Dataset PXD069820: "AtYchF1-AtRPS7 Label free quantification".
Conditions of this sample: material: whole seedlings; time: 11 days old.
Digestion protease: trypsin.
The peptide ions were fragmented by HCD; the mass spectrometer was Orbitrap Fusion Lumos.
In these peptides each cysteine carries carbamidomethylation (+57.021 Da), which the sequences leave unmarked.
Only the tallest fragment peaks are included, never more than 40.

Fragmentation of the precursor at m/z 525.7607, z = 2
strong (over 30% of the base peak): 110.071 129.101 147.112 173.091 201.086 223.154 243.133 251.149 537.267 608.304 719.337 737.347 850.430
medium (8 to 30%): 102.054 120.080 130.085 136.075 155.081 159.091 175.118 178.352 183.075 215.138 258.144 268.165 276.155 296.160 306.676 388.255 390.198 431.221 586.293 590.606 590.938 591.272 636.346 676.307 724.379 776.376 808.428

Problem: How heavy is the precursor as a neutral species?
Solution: Neutral mass = 2 × (m/z − 1.00728) = 1049.507 Da.

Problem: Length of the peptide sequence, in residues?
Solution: Peptide length = 9 residues.

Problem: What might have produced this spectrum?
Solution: EALEAFNEK, 0.99

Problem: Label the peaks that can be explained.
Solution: 608.30 y5; 737.35 y6; 129.10 y1-H2O; 537.27 y4; 201.09 b2; 147.11 y1; 243.13 internal-LE; 173.09 a2; 850.43 y7; 719.34 y6-H2O; 130.09 y1-NH3; 102.05 a1; 390.20 y3; 296.16 b3-H2O; 120.08 imm F; 183.08 b2-H2O; 215.14 internal-LE-CO; 258.14 y2-H2O; 276.16 y2; 591.27 y5-NH3

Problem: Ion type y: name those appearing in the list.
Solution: y1, y2, y3, y4, y5, y6 and y7.